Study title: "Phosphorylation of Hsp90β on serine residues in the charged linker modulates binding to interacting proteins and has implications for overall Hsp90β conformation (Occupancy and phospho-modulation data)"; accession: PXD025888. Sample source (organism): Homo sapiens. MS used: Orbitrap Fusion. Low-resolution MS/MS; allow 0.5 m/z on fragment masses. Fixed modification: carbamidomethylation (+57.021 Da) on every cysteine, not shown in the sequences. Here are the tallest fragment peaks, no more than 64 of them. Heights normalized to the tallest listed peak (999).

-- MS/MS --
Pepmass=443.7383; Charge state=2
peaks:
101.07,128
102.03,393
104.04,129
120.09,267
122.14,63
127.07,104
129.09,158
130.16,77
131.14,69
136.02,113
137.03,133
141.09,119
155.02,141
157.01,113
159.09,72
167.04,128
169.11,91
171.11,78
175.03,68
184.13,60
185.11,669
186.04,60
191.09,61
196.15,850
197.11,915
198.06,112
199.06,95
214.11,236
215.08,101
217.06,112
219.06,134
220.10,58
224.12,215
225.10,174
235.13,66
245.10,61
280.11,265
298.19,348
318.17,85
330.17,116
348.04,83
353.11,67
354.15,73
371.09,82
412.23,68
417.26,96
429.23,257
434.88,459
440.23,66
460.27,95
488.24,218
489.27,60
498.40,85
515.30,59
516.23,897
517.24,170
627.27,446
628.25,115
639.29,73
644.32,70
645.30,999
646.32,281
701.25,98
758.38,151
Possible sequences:
#1 QLESMIR(+10): 0.99
Calculated monoisotopic mass: 885.4618 Da
Precursor error: +0.3 ppm
Protein: DNA replication licensing factor MCM6 (MCM6, Q14566)
Neutral mass: 885.462 Da
Order not fixed by the main ion series: none
Peak annotations: y1 185.11, y2 298.19, y3 429.23, y4 516.23, y5 645.30, y6 758.38, b3 371.09, y1-H2O 167.04, y2-H2O 280.11, y3-NH3 412.23, b2-H2O 224.12, b3-H2O 353.11, b3-NH3 354.15, b4-H2O 440.23, a1 101.07, a2 214.11, precursor-H2O 2+ 434.88, imm(M) 104.04, y4 iso1 517.24, y5 iso1 646.32